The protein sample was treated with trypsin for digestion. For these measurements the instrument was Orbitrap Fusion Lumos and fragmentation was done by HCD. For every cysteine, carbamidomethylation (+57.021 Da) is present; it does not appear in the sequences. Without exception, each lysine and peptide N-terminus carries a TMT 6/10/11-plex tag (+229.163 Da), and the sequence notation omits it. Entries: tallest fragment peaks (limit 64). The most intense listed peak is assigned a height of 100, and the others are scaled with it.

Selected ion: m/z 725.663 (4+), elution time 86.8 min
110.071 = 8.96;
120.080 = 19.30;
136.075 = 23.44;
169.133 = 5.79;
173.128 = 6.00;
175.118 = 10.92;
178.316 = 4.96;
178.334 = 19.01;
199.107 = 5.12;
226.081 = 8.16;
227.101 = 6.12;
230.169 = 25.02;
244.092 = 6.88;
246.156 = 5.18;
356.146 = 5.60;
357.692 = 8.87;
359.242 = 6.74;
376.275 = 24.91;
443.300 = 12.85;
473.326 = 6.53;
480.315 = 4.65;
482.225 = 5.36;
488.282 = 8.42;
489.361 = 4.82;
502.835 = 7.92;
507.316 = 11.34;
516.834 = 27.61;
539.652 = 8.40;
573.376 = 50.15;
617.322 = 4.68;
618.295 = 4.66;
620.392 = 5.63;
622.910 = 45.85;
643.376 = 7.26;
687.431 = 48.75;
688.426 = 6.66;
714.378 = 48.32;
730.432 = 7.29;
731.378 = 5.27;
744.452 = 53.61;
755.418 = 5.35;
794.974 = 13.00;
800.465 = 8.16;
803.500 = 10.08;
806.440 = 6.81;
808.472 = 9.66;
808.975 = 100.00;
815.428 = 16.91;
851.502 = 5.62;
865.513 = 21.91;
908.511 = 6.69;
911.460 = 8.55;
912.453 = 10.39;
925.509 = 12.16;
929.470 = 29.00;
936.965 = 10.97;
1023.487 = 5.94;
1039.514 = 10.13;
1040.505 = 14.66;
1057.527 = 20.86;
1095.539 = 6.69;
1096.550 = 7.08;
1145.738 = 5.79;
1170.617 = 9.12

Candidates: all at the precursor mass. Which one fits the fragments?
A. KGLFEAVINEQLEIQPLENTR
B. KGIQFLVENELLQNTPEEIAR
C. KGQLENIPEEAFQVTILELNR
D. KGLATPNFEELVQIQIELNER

It is B, KGIQFLVENELLQNTPEEIAR. b and y ions that find a matching peak: 1 for A, 20 for B, 2 for C and 1 for D.

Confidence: confident
Peak assignments:
ion	m/z
y1	175.118
y2	246.156
y3	359.242
y4	488.282
y5	617.322
y6	714.378
y6++	357.692
y7	815.428
y8	929.470
y9	1057.527
y10	1170.617
b4++	443.300
b5++	516.834
b6	1145.738
b6++	573.376
b7++	622.910
b8++	687.431
b9++	744.452
b10++	808.975
b11++	865.513
y8-H2O	911.460
y9-H2O	1039.514
y9-NH3	1040.505
b10-NH3++	800.465
internal-TP	199.107
internal-EN-H2O	226.081
internal-PE	227.101
internal-EN	244.092
internal-PEE	356.146
imm F	120.080
tag ion	230.169